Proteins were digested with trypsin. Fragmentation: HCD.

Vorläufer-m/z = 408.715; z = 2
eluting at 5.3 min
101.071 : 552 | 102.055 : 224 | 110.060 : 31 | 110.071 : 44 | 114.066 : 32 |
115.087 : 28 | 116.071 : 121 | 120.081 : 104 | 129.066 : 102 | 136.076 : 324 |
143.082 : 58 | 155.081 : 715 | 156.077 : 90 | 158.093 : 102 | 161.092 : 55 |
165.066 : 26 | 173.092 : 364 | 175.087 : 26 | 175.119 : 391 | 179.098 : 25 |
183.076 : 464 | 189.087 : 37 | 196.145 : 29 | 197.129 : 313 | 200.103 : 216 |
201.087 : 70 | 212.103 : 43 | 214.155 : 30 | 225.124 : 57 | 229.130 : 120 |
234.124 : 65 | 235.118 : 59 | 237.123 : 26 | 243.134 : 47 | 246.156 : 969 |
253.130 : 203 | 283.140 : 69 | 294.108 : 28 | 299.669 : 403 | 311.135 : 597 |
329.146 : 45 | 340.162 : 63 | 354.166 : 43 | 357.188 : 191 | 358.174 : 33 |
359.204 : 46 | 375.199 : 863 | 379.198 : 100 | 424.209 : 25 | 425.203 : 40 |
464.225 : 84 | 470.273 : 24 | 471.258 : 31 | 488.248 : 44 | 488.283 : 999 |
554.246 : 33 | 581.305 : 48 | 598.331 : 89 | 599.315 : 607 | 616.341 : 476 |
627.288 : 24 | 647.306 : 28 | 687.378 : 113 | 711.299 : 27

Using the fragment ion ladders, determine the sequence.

Charge 2+ and m/z 408.715 put the neutral mass of the precursor at 815.415 Da.

Beginning at water plus a proton (19.018), read the y ions from the C-terminus:
y1 175.119: +156.101 = R
y2 246.156: +71.037 = A
y3 375.199: +129.043 = E
y4 488.283: +113.084 = L/I
y5 616.341: +128.058 = Q
y6 687.378: +71.037 = A
Going from the last y ion to the whole peptide (MH+): 129.04 = E

From the N-terminus, the b series, with one proton (1.007) as its origin:
b2 201.087: +200.080 = a mass that would fit A + E, or C + P
b3 329.146: +128.059 = Q

matched_peptide = EAQLEAR; calculated_mass = 815.414 Da. The mass differences alone cannot distinguish L from I.

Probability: 99%
Assignments:
- 175.119: y1
- 246.156: y2
- 375.199: y3
- 488.283: y4
- 616.341: y5
- 687.378: y6
- 201.087: b2
- 329.146: b3
- 158.093: y1-17
- 229.130: y2-17
- 357.188: y3-18
- 358.174: y3-17
- 470.273: y4-18
- 471.258: y4-17
- 598.331: y5-18
- 599.315: y5-17
- 299.669: y5-18^2
- 183.076: b2-18
- 311.135: b3-18
- 425.203: b4-17
- 554.246: b5-17
- 102.055: a1
- 173.092: a2
- 200.103: internal-AQ
- 225.124: internal-LE-18
- 243.134: internal-LE
- 101.071: immonium Q